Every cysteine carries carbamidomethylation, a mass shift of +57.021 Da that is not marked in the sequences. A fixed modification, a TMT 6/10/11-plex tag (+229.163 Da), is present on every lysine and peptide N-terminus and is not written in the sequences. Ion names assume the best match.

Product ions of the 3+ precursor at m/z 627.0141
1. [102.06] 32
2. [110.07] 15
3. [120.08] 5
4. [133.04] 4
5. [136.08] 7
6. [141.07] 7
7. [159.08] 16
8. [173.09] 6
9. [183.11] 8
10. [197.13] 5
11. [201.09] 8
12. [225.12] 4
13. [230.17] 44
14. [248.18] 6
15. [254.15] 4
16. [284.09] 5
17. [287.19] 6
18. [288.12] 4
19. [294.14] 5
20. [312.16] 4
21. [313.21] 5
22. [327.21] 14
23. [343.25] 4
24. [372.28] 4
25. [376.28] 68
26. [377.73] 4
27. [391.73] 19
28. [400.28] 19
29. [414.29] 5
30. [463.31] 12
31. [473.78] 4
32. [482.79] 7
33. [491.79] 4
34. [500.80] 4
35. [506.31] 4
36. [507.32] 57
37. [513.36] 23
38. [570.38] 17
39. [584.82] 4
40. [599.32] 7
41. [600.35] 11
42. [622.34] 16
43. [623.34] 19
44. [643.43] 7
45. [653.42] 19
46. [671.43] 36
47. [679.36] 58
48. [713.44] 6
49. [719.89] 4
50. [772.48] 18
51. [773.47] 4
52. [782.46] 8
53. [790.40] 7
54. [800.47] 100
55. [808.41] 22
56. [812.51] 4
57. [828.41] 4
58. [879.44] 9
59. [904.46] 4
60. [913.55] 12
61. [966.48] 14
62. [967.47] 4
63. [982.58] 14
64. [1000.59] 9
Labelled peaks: {"y1 +K": 376.28, "y2 +M": 507.32, "y3 +D": 622.34, "y4 +G": 679.36, "y5 +E": 808.41, "y6 +A": 879.44, "y7 +S": 966.48, "b1 +G": 287.19, "b2 +L": 400.28, "b3 +L": 513.36, "b4 +G": 570.38, "b5 +T": 671.43, "b6 +E": 800.47, "b7 +I": 913.55, "b8 +S": 1000.59, "y5-H2O": 790.40, "b5-H2O": 653.42, "b6-H2O": 782.46, "b8-H2O": 982.58, "a2": 372.28, "a5": 643.43, "a6": 772.48, "GT-H2O internal": 141.07, "GT internal": 159.08, "AE-CO internal": 173.09, "AE internal": 201.09, "GTE internal": 288.12, "imm(E)": 102.06, "intact tag": 230.17}
Call: GLLGTEISAEGDMK
Probability correct: 0.99
Modified residues: only the fixed ones
Monoisotopic mass: 1878.0174 Da
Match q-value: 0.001
Observed mass: 1878.020 Da
Order not fixed by the main ion series: none

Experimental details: The sample was taken from Gallus gallus. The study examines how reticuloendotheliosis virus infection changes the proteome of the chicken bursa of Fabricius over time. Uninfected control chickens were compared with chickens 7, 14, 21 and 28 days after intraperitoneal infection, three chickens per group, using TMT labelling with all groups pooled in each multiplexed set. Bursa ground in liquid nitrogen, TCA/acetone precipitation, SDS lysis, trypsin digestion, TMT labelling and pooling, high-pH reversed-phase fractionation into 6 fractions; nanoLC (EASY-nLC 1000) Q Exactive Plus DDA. Recorded for this sample: strain: specific-pathogen-free chicken; material: bursa of Fabricius; fraction: 8. enzyme=trypsin. Fragmentation by HCD; spectra measured on Q Exactive Plus.